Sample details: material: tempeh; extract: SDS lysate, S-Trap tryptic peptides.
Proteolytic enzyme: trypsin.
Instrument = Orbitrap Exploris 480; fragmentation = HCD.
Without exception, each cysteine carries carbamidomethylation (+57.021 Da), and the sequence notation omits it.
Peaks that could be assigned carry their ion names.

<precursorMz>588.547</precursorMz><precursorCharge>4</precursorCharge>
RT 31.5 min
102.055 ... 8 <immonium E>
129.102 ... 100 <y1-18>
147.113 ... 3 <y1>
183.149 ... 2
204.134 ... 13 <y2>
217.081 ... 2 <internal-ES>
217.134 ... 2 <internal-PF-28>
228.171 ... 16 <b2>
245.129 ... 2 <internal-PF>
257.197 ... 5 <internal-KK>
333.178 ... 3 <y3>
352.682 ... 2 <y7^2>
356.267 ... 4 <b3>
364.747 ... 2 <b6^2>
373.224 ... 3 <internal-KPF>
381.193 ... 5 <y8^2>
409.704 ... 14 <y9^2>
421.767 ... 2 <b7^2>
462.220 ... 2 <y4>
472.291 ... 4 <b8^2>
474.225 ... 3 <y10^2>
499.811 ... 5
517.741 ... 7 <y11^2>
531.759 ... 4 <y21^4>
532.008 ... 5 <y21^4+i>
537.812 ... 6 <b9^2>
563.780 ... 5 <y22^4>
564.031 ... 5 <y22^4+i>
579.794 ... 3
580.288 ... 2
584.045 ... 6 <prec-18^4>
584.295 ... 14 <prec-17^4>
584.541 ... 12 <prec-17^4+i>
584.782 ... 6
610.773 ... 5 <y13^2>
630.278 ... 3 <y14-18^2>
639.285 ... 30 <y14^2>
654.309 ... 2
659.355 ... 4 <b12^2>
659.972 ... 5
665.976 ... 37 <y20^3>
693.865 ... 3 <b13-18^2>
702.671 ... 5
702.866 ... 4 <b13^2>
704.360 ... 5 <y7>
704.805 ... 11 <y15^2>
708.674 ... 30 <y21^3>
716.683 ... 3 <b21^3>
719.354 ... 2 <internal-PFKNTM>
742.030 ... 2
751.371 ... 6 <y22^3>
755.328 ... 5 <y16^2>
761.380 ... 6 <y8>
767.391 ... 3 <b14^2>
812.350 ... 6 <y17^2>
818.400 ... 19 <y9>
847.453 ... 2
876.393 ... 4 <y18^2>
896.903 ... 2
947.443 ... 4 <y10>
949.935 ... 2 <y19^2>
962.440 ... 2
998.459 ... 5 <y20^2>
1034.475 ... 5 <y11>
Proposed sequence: VKKPFKNTMGGESEGGGGKEEGK [confident]
Formula: C99H163N29O35S; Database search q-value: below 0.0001; Measured neutral mass: 2350.159 Da